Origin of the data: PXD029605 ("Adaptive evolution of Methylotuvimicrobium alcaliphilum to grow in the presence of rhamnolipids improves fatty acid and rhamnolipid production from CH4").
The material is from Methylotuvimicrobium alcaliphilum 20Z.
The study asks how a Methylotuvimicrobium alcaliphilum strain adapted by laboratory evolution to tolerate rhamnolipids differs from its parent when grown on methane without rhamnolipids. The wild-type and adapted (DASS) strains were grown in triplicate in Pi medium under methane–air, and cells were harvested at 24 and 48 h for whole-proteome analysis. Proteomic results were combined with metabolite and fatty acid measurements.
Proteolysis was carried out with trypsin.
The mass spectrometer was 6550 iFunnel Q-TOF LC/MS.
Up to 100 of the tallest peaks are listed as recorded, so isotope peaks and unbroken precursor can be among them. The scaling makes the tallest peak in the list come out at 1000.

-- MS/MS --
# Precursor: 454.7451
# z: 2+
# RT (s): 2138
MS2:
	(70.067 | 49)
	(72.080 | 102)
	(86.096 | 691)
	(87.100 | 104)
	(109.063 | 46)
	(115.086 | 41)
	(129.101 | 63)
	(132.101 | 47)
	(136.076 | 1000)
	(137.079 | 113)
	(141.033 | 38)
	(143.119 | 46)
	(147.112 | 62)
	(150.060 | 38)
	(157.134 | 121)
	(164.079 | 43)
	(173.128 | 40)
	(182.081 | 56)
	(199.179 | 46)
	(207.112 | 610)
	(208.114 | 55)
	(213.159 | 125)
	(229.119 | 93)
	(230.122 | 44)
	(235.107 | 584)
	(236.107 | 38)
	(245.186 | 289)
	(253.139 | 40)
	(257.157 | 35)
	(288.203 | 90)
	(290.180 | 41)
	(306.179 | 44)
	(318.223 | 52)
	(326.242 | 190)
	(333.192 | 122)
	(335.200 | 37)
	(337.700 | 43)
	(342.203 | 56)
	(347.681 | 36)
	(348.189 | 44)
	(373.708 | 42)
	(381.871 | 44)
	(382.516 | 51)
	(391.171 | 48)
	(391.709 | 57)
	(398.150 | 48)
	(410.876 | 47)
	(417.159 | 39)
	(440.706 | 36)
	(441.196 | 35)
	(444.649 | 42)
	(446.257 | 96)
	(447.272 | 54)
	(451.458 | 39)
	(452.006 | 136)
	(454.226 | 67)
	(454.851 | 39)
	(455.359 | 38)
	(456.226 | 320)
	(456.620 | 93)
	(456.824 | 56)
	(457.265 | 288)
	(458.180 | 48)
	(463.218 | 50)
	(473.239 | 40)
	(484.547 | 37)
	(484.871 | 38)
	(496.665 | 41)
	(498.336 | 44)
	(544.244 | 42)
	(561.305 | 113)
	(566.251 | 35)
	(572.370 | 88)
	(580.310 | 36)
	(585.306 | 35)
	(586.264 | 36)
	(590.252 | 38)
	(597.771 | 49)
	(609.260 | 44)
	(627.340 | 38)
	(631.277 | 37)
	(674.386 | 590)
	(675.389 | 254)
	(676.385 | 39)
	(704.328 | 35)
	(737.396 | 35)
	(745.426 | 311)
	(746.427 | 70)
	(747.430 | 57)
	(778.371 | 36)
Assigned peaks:
- 86.10: L/I immonium
- 87.10: L/I immonium+i
- 129.10: y1-18
- 136.08: Y immonium
- 137.08: Y immonium+i
- 147.11: y1
- 207.11: a2
- 208.11: a2+i
- 229.12: internal-LD
- 235.11: b2
- 333.19: y2
- 337.70: y5^2
- 342.20: internal-LDL
- 348.19: b3
- 463.22: b4
- 561.31: y4
- 674.39: y5
- 675.39: y5+i
- 745.43: y6
- 746.43: y6+i
- 747.43: y6+2i
Putative peptide: YALDLWK (99%)
Elemental formula: C45H65N9O11
Monoisotopic mass: 907.4804 Da
Precursor error: -5.2 ppm
Backbone bonds with an ion: 6 of 6
Neutral mass: 907.476 Da